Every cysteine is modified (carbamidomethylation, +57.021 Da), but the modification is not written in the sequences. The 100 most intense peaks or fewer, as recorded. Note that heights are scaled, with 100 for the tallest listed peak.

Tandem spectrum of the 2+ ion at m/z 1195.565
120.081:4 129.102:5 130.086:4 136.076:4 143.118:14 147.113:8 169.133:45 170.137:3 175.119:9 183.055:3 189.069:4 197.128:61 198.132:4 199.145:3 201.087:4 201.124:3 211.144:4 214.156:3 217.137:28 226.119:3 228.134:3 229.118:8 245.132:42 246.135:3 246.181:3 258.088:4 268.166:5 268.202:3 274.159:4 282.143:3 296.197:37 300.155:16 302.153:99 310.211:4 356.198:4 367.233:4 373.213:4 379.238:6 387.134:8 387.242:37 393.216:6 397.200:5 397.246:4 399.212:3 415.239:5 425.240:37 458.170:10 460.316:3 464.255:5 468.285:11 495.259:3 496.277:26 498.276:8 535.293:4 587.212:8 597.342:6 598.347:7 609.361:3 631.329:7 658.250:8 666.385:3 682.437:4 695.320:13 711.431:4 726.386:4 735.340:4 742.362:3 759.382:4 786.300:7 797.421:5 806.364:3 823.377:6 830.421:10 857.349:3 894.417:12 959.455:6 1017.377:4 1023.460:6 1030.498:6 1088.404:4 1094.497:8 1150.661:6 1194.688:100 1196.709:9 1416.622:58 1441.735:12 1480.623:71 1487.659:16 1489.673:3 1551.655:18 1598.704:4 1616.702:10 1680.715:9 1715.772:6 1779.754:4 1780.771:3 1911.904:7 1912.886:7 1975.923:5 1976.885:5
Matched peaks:
147.113 y1 +K
246.181 y2 +V
393.216 y3 +M(+15.99)
464.255 y4 +A
535.293 y5 +A
695.320 y6 +C
823.377 y7 +Q
894.417 y8 +A
1023.460 y9 +E
1094.497 y10 +A
1480.623 y13 +PCE
1551.655 y14 +A
1680.715 y15 +E
1779.754 y16 +V
1975.923 y18 +PV
245.132 b2 +LM
302.153 b3 +G
415.239 b4 +I
129.102 y1-H2O
130.086 y1-NH3
759.382 y7-CH4SO
806.364 y7-NH3
830.421 y8-CH4SO
959.455 y9-CH4SO
1030.498 y10-CH4SO
1416.622 y13-CH4SO
1487.659 y14-CH4SO
1616.702 y15-CH4SO
1715.772 y16-CH4SO
1911.904 y18-CH4SO
217.137 a2
274.159 a3
387.242 a4
268.166 internal GIP
282.143 internal VEA-H2O
296.197 internal PVV
300.155 internal VEA
310.211 internal IPV
367.233 internal GIPV
387.134 internal PCE
425.240 internal PVVE
458.170 internal EAPC
496.277 internal PVVEA
587.212 internal PCEAE
658.250 internal PCEAEA
246.135 b2 isotope
1780.771 y16 isotope
Putative IDs: {"LMGIPVVEAPCEAEAQCAAM(+15.99)VK": "99%"}
Modifications: oxidation on M20
Chemical formula: C100H168N26O33S4
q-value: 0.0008
Source protein: Flap endonuclease 1 (LOC118277548, A0A2H1V8V8)
Protein positions: 147-168
Observed mass: 2389.115 Da
Stretches of unproven order: L1-M2, P5-V6, P10-E12

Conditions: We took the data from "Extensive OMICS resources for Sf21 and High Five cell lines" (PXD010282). The study's record names Spodoptera frugiperda and Trichoplusia ni. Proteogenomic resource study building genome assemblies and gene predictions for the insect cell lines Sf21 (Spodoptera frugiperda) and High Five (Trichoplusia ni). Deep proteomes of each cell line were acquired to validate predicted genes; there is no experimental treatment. The sample: strain: Sf21; material: cells; extract: tryptic peptides, high pH reversed-phase prefractionated; method: MaxQuant Andromeda peak list, HCD FTMS. The peptides result from digestion with trypsin. The software merged each recognised isotope cluster into one peak at charge 1.